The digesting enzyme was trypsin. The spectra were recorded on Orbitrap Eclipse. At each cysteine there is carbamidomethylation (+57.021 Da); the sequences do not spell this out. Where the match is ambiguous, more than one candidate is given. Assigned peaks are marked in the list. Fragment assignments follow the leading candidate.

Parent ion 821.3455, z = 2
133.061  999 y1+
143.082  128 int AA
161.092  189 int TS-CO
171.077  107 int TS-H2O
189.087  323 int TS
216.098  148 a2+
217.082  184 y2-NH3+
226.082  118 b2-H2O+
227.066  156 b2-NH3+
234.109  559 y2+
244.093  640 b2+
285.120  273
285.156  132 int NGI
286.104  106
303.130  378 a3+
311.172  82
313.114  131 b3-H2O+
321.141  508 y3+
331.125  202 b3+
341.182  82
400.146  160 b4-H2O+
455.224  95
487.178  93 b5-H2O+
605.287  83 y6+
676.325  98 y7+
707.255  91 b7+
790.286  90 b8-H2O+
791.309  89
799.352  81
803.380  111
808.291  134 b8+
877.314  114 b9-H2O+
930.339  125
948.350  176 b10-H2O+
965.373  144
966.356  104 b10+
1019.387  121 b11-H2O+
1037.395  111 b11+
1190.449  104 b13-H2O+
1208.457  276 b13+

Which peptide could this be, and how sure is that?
{"DQSSSSDTSAANGISTN": "99%"}

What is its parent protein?
DUF7733 domain-containing protein (KIW84_076359, A0A9D4VWC8, Pisum sativum), residues 207 to 223.